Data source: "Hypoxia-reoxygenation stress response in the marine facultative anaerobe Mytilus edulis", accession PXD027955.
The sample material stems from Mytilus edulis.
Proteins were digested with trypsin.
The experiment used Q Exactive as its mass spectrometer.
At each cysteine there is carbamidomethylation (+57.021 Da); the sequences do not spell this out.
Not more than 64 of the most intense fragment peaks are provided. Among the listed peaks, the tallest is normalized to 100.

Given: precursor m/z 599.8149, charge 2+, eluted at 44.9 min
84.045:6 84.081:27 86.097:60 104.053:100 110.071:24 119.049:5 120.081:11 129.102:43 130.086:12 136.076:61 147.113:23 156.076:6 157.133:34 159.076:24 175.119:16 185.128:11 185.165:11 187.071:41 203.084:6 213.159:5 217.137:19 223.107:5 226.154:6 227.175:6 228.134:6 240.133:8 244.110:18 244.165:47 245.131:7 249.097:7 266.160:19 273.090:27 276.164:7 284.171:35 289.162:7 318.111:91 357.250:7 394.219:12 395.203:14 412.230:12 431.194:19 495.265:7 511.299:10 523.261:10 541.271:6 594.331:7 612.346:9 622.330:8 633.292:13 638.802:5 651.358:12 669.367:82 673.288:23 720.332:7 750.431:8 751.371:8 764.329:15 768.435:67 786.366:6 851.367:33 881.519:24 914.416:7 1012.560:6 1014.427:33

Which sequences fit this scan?
DAMLVGTVQHK (almost certain)

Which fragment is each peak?
84.045	imm(Q-NH3)
84.081	imm(K-NH3)
86.097	imm(L/I)
104.053	imm(M)
110.071	imm(H)
129.102	y1-H2O
130.086	y1-NH3
147.113	y1
159.076	a2
185.165	int LV-CO
187.071	b2
203.084	int AM
213.159	int LV
217.137	int ML-CO
228.134	int VQ
245.131	int ML
266.160	y2-H2O
284.171	y2
318.111	b3
394.219	y3-H2O
395.203	y3-NH3
412.230	y3
431.194	b4
511.299	y4
594.331	y5-H2O
612.346	y5
651.358	y6-H2O
669.367	y6
750.431	y7-H2O
768.435	y7
881.519	y8
1012.560	y9

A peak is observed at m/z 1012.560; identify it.
Ion: y9. m/z: 1012.560. Corresponds to the last 9 residues (MLVGTVQHK), charge 1+.

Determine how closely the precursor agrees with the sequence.
The deviation from the calculated m/z of 599.8161 is -2.0 ppm.

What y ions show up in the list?
y1, y2, y3, y4, y5, y6, y7, y8 and y9.